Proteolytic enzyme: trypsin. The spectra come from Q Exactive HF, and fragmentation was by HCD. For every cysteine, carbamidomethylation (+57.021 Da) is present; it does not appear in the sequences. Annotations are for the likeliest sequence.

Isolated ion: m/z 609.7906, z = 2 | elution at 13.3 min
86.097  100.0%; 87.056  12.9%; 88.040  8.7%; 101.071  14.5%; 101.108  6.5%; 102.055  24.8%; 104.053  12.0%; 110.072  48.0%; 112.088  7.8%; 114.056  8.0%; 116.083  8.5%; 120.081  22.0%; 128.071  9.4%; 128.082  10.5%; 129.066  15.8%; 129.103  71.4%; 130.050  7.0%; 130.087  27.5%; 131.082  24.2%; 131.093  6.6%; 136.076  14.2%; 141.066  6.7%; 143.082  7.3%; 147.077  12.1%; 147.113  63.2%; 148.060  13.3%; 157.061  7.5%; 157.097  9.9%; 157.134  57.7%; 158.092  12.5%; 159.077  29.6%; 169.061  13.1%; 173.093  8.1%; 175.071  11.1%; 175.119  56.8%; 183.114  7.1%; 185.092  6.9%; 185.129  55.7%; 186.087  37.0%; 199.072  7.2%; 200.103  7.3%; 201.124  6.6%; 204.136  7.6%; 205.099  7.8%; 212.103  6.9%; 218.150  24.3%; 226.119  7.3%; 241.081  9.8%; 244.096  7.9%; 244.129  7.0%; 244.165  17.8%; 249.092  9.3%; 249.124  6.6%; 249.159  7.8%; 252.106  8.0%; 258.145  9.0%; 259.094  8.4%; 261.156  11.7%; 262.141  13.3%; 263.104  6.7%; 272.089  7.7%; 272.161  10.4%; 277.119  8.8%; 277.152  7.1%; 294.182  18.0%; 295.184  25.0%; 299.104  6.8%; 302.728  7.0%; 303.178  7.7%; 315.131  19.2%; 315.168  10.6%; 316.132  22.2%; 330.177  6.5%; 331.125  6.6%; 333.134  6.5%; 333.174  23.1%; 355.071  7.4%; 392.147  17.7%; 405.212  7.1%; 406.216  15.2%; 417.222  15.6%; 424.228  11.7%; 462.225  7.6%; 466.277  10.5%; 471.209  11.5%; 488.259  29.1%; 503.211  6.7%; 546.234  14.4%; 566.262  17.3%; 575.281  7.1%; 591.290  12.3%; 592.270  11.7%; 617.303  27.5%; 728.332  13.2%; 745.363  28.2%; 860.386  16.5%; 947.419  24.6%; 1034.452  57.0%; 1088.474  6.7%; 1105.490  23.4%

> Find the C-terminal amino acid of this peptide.
Arginine, i.e. R.

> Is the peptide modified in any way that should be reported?
Nope.

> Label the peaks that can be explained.
y1 at 175.119; y2 at 303.178; y3 at 417.222; y4 at 488.259; y5 at 617.303; y6 at 745.363; y7 at 860.386; y8 at 947.419; y9 at 1034.452; y10 at 1105.490; b2 at 185.129; b3 at 272.161; y1-NH3 at 158.092; y6-NH3 at 728.332; a2 at 157.134; a3 at 244.165; int(EAN) at 315.131; int(SDQ) at 331.125; immonium L/I at 86.097; immonium N at 87.056; immonium D at 88.040; immonium Q at 101.071; immonium E at 102.055; immonium R-NH3 at 112.088

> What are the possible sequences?
IASSDQEANQR
Confidence: 99%

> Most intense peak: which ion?
Ion: immonium L/I. m/z: 86.097. Corresponds to the immonium ion of leucine or isoleucine.

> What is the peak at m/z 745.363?
The ion observed at m/z 745.363 is y6. It represents the last 6 residues (QEANQR), charge 1+.

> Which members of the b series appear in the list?
b2 and b3.

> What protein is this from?
TPR_MLP1_2 domain-containing protein (npp-21, Q5WRT9, Caenorhabditis elegans), residues 1264 to 1274.